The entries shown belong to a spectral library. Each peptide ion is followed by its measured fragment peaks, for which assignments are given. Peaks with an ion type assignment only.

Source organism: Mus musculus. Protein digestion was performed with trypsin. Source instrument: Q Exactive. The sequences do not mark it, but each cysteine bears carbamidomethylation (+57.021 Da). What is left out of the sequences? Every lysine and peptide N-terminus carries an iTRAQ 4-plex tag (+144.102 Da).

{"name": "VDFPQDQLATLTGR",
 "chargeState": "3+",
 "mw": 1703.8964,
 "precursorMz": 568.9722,
 "data": {"101.071": [6.1, "imm(Q)"],"120.081": [12.9, "imm(F)"],"145.108": [12.4, "intact tag"],"158.092": [6.5, "y1-NH3"],"175.119": [19.9, "y1"],"187.144": [5.0, "int. TL-CO"],"197.129": [3.5, "int. TL-H2O"],"215.114": [3.7, "y2-NH3"],"215.139": [4.4, "int. TL"],"226.119": [10.3, "int. PQ"],"232.140": [5.9, "y2"],"244.093": [11.1, "int. QD"],"244.177": [3.7, "b1"],"316.161": [10.0, "y3-NH3"],"316.186": [7.1, "int. TLT"],"333.188": [15.1, "y3"],"341.145": [12.5, "int. PQD"],"359.205": [32.6, "b2"],"446.272": [16.2, "y4"],"469.204": [6.6, "int. PQDQ"],"478.282": [15.9, "a3"],"506.273": [100.0, "b3"],"529.310": [3.5, "y5-H2O"],"547.320": [44.6, "y5"],"600.347": [12.0, "y6-H2O"],"603.327": [6.9, "b4"],"618.357": [79.3, "y6"],"713.432": [5.0, "y7-H2O"],"731.383": [15.0, "b5"],"731.443": [27.1, "y7"],"842.477": [8.0, "y8-NH3"],"846.412": [17.3, "b6"],"859.500": [6.6, "y8"],"957.449": [3.6, "b7-NH3"],"974.473": [9.2, "b7"]}}
Est. probability: 0.99

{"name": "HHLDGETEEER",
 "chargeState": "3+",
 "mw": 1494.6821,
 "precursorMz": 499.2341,
 "data": {"102.055": [12.7, "imm(E)"],"110.071": [100.0, "imm(H)"],"145.108": [51.3, "intact tag"],"158.092": [10.7, "y1-NH3"],"175.119": [58.8, "y1"],"282.169": [15.8, "b1"],"287.134": [10.0, "y2-NH3"],"304.161": [39.7, "y2"],"324.173": [9.6, "b4 2+"],"352.683": [12.3, "b5 2+"],"419.226": [27.2, "b2"],"562.245": [11.8, "y4"],"663.293": [20.0, "y5"]}}
Est. probability: 0.99